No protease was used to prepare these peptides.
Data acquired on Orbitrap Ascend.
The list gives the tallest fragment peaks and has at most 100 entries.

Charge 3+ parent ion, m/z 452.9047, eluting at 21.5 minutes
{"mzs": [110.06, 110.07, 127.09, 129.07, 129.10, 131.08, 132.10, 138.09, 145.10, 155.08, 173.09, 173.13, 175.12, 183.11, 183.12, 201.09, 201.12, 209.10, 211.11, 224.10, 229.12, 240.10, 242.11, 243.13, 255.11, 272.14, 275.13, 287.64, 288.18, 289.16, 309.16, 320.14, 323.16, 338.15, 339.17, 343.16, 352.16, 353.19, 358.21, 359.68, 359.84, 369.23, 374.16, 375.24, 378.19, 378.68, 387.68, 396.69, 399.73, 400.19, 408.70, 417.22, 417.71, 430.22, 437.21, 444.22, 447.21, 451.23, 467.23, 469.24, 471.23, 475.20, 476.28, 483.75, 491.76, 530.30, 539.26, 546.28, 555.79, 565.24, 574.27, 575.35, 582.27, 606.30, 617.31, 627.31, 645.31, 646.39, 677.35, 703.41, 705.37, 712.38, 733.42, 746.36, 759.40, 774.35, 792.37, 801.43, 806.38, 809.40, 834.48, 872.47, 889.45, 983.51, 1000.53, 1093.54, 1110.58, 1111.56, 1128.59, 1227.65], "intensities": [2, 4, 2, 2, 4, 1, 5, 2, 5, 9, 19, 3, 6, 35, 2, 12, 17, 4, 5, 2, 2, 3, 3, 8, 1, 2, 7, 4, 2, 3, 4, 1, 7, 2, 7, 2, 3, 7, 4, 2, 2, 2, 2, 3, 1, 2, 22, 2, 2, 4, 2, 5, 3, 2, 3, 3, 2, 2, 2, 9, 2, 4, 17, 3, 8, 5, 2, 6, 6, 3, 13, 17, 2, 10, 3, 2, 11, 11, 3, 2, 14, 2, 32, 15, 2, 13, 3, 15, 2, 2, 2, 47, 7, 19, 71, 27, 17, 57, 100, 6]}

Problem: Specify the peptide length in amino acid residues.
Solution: A total of 11 residues.

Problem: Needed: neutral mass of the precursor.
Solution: 1355.692 Da, i.e. (m/z − 1.00728) × 3.

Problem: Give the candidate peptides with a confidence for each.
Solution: EVQQARDLQNR
Confidence: almost certain

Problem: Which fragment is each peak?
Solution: 175.12 (y1), 201.12 (a2), 211.11 (b2-H2O), 229.12 (b2), 272.14 (y2-NH3), 289.16 (y2), 339.17 (b3-H2O), 400.19 (y3-NH3), 417.22 (y3), 471.23 (internal QARD), 491.76 (y8-H2O²⁺), 530.30 (y4), 555.79 (y9-H2O²⁺), 801.43 (y6), 809.40 (b7-H2O), 872.47 (y7), 983.51 (y8-NH3), 1000.53 (y8), 1110.58 (y9-H2O), 1111.56 (y9-NH3), 1128.59 (y9), 1227.65 (y10)

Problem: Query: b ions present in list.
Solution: b2.

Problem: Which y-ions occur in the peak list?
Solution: y1, y2, y3, y4, y6, y7, y8, y9 and y10.

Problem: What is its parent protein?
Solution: FAS-associated death domain protein (FADD, Q13158), residues 179 to 189.

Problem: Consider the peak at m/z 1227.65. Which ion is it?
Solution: The ion at m/z 1227.65 is y10, corresponding to the last 10 residues (VQQARDLQNR), charge 1+.